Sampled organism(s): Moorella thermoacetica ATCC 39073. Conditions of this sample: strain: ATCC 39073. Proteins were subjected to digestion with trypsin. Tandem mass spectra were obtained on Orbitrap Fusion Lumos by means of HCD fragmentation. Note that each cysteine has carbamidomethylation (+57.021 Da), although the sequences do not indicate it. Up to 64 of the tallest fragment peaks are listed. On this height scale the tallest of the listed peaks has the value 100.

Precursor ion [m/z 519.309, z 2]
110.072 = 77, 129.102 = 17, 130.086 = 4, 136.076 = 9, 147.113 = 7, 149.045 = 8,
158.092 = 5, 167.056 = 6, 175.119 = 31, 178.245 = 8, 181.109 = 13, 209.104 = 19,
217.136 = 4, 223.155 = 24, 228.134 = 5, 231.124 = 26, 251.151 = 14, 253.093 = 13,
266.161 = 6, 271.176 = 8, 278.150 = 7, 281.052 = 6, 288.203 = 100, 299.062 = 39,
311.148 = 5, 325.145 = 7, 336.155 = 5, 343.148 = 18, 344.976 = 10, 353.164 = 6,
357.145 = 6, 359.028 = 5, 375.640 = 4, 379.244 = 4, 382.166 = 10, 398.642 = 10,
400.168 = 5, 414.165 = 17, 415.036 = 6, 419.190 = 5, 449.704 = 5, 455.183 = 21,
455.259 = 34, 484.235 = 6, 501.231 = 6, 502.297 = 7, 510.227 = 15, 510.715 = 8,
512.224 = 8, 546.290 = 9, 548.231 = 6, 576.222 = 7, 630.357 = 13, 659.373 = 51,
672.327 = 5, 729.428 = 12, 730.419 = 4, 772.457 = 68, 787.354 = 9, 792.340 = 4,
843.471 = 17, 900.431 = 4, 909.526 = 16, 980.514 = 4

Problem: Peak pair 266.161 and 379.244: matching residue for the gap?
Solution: Taking the difference yields 113.083, in agreement with leucine or isoleucine (L/I), residue mass 113.084.

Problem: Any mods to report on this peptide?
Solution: No, none.

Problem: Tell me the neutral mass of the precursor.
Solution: 1036.603 Da, obtained as 2 × (m/z − 1.00728).

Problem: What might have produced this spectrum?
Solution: KHILEELR, 99%

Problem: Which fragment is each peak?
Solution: 175.119: y1, 288.203: y2, 546.290: y4, 659.373: y5, 772.457: y6, 909.526: y7, 455.259: y7^2+, 266.161: b2, 379.244: b3, 158.092: y1-17, 271.176: y2-17, 223.155: internal HI-28, 251.151: internal HI, 110.072: immonium H
Likely also present: HAGM[+15.9949]YHNVQVDIR, charge 3, m/z 519.25; its peaks: 209.104: b2, 502.297: y4, 576.222: b5, 630.357: y5, 729.428: y6, 843.471: y7